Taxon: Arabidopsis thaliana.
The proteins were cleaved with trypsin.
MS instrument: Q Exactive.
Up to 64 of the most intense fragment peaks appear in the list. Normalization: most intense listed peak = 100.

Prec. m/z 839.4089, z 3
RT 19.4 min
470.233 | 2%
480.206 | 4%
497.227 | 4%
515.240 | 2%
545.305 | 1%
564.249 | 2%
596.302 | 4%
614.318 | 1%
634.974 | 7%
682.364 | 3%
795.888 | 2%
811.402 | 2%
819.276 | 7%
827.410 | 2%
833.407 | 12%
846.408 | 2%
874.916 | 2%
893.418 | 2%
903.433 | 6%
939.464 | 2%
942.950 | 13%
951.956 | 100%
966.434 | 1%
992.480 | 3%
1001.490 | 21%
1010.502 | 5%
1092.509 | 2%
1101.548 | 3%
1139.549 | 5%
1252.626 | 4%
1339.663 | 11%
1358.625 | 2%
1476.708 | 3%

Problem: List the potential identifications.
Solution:
1) QGETVVPGGTGGHSLEAQEHLAEGR	0.99

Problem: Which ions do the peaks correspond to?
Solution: y19 2+ = 951.96, y20 2+ = 1001.49, y19-H2O 2+ = 942.95, prec-H2O 3+ = 833.41, y12 = 1339.66, y18 2+ = 903.43, y9 = 1010.50, y10 = 1139.55, y11 = 1252.63, b5-H2O = 497.23, b6-H2O = 596.30, y22 2+ = 1101.55, y6 = 682.36, y13 = 1476.71, y9-H2O = 992.48, y8 2+ = 470.23, y17 2+ = 874.92, b5 = 515.24, y7 = 811.40, y8 = 939.46, y15 2+ = 795.89, y16 2+ = 846.41, y5 = 545.31, b6 = 614.32

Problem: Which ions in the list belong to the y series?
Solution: y5, y6, y7, y8, y9, y10, y11, y12, y13, y15, y16, y17, y18, y19, y20 and y22.

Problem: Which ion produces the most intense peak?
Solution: That's y19 2+ at m/z 951.956, in other words the last 19 residues (PGGTGGHSLEAQEHLAEGR), charge 2+.

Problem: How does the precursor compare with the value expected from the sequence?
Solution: Computed m/z 839.4090, giving -0.1 ppm error.

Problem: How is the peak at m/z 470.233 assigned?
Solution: The peak at m/z 470.233 comes from y8 2+, that is, the last 8 residues (QEHLAEGR), charge 2+.